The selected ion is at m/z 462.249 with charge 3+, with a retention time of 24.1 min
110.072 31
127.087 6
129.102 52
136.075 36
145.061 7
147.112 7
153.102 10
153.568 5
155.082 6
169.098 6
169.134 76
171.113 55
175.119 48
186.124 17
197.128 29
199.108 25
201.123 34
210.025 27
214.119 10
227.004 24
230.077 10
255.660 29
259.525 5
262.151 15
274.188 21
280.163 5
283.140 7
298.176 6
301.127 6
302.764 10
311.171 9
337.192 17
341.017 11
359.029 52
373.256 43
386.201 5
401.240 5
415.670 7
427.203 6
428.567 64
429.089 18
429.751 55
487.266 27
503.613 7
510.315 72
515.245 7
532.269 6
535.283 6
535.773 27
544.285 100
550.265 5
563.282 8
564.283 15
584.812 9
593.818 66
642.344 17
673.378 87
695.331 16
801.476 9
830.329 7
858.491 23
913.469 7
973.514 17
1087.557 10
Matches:
#1 TPVNDGKYHVVR | 0.99
PTMs: none
Matched intensity: 74%
Measured neutral mass: 1383.725 Da
Peaks accounted for: 175.119 [y1], 274.188 [y2], 373.256 [y3], 510.315 [y4], 255.660 [y4++], 673.378 [y5], 337.192 [y5++], 801.476 [y6], 401.240 [y6++], 858.491 [y7], 429.751 [y7++], 973.514 [y8], 487.266 [y8++], 1087.557 [y9], 544.285 [y9++], 593.818 [y10++], 642.344 [y11++], 428.567 [y11+++], 199.108 [b2], 298.176 [b3], 535.283 [y9-H2O++], 535.773 [y9-NH3++], 584.812 [y10-H2O++], 280.163 [b3-H2O], 695.331 [b7-NH3], 171.113 [a2], 169.134 [internal PV-CO], 186.124 [internal GK], 197.128 [internal PV], 214.119 [internal VN], 230.077 [internal ND], 301.127 [internal YH], 311.171 [internal PVN], 110.072 [H immonium], 136.075 [Y immonium]

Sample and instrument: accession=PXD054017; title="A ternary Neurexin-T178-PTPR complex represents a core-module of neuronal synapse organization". Species in the dataset: Mus musculus and Rattus norvegicus. Proteolysis was carried out with trypsin.